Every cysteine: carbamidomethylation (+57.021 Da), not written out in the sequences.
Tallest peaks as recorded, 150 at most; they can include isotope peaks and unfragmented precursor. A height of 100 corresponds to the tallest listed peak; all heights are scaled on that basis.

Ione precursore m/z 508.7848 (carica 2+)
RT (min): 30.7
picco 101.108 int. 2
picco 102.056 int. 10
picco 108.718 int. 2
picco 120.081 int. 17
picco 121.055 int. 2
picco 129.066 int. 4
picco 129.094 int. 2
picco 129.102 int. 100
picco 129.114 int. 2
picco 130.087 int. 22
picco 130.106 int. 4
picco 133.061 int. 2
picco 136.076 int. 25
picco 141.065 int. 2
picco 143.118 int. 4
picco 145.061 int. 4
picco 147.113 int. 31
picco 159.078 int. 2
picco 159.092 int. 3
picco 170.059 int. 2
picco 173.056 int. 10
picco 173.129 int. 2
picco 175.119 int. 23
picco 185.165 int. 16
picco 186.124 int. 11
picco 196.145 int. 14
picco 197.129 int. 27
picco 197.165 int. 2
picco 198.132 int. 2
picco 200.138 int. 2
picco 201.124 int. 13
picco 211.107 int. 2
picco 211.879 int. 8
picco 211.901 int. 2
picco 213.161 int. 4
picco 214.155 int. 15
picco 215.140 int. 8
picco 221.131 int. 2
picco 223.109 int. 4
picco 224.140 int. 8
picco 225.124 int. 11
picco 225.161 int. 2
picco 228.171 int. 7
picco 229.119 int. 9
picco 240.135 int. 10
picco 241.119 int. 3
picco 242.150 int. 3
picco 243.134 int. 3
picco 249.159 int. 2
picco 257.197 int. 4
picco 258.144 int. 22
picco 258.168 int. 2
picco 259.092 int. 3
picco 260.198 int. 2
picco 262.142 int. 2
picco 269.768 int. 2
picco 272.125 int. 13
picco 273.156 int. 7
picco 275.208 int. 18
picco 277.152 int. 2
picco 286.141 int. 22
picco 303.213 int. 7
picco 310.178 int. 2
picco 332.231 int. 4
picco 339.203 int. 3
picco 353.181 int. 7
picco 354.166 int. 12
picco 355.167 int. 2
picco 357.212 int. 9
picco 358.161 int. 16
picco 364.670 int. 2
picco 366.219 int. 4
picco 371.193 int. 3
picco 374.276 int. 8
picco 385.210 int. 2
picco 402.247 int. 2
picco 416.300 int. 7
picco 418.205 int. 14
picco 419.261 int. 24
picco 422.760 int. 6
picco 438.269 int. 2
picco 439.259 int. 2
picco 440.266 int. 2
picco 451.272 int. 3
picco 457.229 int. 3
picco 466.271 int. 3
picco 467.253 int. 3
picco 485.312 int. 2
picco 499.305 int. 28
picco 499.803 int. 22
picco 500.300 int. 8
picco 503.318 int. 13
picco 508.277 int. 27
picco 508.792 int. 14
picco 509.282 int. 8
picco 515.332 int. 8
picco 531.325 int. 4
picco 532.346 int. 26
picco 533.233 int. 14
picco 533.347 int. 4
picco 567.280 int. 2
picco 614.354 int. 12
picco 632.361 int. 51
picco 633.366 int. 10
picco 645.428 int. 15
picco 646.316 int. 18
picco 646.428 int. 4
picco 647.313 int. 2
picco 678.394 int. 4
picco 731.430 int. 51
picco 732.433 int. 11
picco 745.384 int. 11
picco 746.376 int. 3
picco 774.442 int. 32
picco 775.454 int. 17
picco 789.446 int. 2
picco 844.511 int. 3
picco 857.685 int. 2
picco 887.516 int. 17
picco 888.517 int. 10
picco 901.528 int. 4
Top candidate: N(+0.98)GLVEEVKK, probability 0.99
Chemical formula: C44H77N11O16
Precursor error: +0.1 ppm
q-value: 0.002
Protein: tRNA dimethylallyltransferase (miaA, Q187T5)
Measured neutral mass: 1015.555 Da
Residues whose order the peaks leave open: none
What each peak is: K immonium at 101.108, E immonium at 102.056, y1-18 at 129.102, y1-17 at 130.087, y1-18 isotope at 130.106, a2 at 145.061, y1 at 147.113, b2 at 173.056, y2-18 at 257.197, a3 at 258.144, y2 at 275.208, b3 at 286.141, y6-18^2+ at 357.212, int(VEE) at 358.161, y6^2+ at 366.219, y3 at 374.276, b4 at 385.210, y7^2+ at 422.760, y8^2+ at 451.272, int(VEEV) at 457.229, y4-18 at 485.312, y4 at 503.318, y5-18 at 614.354, y5 at 632.361, y5 isotope at 633.366, y6 at 731.430, y6 isotope at 732.433, y7 at 844.511, y8 at 901.528

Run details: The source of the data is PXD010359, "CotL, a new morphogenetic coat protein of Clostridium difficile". The sample comes from Clostridioides difficile 630. Experimental condition: strain: 630; material: spores; extract: total spore proteins, urea 8 M. Digestion: trypsin. Instrument: Q Exactive HF, HCD.